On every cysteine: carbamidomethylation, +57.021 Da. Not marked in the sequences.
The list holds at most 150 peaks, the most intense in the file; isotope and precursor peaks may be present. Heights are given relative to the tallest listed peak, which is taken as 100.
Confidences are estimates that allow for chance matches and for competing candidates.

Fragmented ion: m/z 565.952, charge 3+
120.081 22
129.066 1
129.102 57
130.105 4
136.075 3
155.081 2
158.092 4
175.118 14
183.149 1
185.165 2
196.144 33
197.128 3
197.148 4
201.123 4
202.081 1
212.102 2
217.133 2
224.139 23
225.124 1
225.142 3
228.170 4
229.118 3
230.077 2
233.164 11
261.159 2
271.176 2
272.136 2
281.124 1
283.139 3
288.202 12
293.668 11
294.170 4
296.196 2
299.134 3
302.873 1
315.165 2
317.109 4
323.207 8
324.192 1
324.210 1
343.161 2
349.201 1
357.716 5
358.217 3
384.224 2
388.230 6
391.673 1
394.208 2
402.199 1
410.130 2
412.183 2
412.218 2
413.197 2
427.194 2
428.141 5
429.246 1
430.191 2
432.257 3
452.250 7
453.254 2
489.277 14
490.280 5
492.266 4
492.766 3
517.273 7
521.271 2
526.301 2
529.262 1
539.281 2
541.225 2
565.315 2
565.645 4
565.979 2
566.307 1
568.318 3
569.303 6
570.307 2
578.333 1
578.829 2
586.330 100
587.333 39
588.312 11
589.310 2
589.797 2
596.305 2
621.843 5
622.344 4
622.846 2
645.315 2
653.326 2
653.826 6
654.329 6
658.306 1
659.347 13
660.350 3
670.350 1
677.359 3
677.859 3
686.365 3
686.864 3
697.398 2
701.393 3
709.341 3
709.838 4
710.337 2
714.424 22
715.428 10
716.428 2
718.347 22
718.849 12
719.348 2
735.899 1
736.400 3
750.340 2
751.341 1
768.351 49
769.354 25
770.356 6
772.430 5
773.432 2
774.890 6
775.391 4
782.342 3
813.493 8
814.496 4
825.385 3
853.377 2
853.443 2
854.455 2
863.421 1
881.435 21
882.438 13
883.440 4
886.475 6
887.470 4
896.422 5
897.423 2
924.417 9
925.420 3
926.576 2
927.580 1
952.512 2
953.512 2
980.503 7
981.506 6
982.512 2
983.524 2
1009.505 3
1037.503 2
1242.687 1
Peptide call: FLEQQNAALAAEVNR with a sodium ion in place of a proton (+21.982 Da); the site is not settled 0.90
Protein: Desmin (Des, P31001)
Position in protein: 127-141
Species: Mus musculus
Neutral mass: 1694.834 Da
Marked peaks: 120.081 -> imm. F, 158.092 -> y1-NH3, 175.118 -> y1, 233.164 -> a2, 261.159 -> b2, 272.136 -> y2-NH3, 343.161 -> EVN internal, 388.230 -> y3, 412.183 -> b3, 517.273 -> y4, 588.312 -> y5, 589.310 -> y5+i, 659.347 -> y6, 660.350 -> y6+i, 709.341 -> y13-H2O²⁺, 709.838 -> y13-NH3²⁺, 710.337 -> y13-NH3²⁺+i, 718.347 -> y13²⁺, 718.849 -> y13²⁺+i, 719.348 -> y13²⁺+2i, 772.430 -> y7, 773.432 -> y7+i, 774.890 -> y14²⁺, 775.391 -> y14²⁺+i, 782.342 -> b6, 825.385 -> a7, 853.377 -> b7, 896.422 -> a8, 897.423 -> a8+i, 924.417 -> b8, 925.420 -> b8+i, 1009.505 -> a9, 1037.503 -> b9

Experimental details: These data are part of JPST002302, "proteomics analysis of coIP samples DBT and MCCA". Organism(s): Mus musculus. Enzyme: trypsin. Fragment spectra were generated by HCD and measured on Q Exactive.